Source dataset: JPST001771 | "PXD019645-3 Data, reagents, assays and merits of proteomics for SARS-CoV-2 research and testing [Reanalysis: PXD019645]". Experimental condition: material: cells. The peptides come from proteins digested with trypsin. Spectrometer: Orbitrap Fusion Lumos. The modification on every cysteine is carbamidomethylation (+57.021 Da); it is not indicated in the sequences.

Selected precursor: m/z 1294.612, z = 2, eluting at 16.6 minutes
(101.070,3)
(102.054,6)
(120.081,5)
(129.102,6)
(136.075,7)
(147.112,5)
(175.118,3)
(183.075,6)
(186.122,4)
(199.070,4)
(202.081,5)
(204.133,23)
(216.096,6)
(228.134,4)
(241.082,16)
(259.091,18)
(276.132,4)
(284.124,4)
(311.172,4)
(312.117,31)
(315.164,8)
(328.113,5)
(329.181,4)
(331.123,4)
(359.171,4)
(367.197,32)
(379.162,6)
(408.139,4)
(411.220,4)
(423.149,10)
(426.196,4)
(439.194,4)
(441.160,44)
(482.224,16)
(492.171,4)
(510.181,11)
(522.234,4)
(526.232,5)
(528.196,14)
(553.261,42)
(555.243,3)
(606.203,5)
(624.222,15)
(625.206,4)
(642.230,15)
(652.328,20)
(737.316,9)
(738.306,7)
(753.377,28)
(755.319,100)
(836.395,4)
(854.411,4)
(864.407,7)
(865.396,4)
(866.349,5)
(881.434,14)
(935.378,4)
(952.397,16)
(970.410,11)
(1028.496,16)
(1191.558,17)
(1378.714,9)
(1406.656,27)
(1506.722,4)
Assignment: (pyro)-QAEESNLQSLVSQYFQTVADYGK
Confidence: 0.99
Formula: C114H170N28O41
Monoisotopic mass: 2587.2078 Da
Intensity explained: 89%
Bonds covered: 18 of 22
Order not shown by the fragments: Q1-A2, Q8-S9, L10-V11, S12-Q13
Matched peaks: {"b7+": 755.32, "b4+": 441.16, "y5+": 553.26, "y3+": 367.20, "b3+": 312.12, "y7+": 753.38, "y12+": 1406.66, "y2+": 204.13, "y6+": 652.33, "int. EE": 259.09, "y10+": 1191.56, "y4+": 482.22, "y9+": 1028.50, "b9-H2O+": 952.40, "int. EE-H2O": 241.08, "b6-H2O+": 624.22, "b6+": 642.23, "y8+": 881.43, "b5+": 528.20, "b9+": 970.41, "b5-H2O+": 510.18, "b4-H2O+": 423.15, "b7-H2O+": 737.32, "int. SNL": 315.16, "Y immonium": 136.08, "y8-NH3+": 864.41, "y1-H2O+": 129.10, "int. SQY": 379.16, "b2+": 183.08, "int. QS": 216.10, "E immonium": 102.05, "y1+": 147.11, "int. SN": 202.08, "F immonium": 120.08, "b8-NH3+": 866.35, "int. LQS": 329.18, "int. LQS-H2O": 311.17, "int. QYF": 439.19, "y2-H2O+": 186.12, "int. FQ": 276.13, "b6-NH3+": 625.21, "int. NL": 228.13, "a3+": 284.12, "int. ESN": 331.12, "Q immonium": 101.07}